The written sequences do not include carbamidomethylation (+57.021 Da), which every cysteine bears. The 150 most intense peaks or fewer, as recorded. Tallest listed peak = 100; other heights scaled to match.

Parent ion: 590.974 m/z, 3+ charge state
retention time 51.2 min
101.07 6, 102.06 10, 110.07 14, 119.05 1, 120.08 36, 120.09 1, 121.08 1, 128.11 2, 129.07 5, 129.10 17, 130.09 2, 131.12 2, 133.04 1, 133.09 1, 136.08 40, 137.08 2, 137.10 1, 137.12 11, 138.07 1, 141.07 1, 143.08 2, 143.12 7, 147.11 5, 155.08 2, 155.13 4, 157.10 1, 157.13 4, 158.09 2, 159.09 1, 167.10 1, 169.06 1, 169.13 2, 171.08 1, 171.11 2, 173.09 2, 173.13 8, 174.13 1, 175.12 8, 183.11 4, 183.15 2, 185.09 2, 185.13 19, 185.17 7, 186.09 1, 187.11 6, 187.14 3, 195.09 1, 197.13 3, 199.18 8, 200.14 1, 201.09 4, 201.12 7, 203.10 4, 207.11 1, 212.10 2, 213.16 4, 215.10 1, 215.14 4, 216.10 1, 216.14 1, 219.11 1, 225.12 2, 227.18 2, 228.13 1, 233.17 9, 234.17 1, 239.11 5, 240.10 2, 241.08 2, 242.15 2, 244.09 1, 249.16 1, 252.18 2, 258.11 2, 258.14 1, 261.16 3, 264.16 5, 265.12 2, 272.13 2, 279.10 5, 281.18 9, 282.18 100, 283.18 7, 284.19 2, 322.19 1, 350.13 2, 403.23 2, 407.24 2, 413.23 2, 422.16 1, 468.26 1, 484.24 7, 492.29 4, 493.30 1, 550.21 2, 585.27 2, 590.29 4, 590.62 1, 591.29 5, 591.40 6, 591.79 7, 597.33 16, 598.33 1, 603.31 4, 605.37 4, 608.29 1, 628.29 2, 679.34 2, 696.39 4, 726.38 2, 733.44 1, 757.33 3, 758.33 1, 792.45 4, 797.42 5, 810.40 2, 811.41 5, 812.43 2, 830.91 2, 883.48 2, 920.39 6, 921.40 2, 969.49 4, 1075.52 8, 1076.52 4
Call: FK[+8.0142]EIAEAYDVLSDPR[+10.0083], very strong, 99%
Mods: a heavy SILAC label on K2 and a heavy SILAC label on R15
Calculated mass: 1769.8955 Da
Intensity explained: 53%
Cleavages seen: 9 of 14
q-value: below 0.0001
Source protein: DnaJ homolog subfamily B member 1 (DNAJB1, P25685)
Protein positions: 45-59
Peak annotations: 102.06 is imm(E); 120.08 is imm(F); 121.08 is imm(F) isotope; 136.08 is imm(Y); 137.08 is imm(Y) isotope; 173.09 is internal AE-CO; 173.13 is internal LS-CO; 174.13 is internal LS-CO isotope; 183.11 is internal LS-H2O; 185.13 is y1+; 185.17 is internal VL-CO; 187.11 is internal DV-CO; 201.09 is internal AE; 201.12 is internal LS; 213.16 is internal VL; 215.10 is internal DV; 272.13 is internal AEA; 279.10 is internal YD; 282.18 is y2+; 283.18 is y2+ isotope; 284.19 is y2+ 2nd isotope; 350.13 is internal AYD; 413.23 is b3+; 484.24 is y4+; 597.33 is y5+; 598.33 is y5+ isotope; 679.34 is b12-NH3++; 696.39 is y6+; 726.38 is b6+; 797.42 is b7+; 812.43 is y14++; 1075.52 is b9+; 1076.52 is b9+ isotope

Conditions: Experimental condition: organism: Homo sapiens; hepatitis C virus; strain: Huh7.5; material: cell lysate streptavidin pull-down; extract: biotinylated proteins, streptavidin enrichment, in-gel trypsin digest. The digest was prepared with trypsin. Acquisition details: instrument Q Exactive, fragmentation HCD.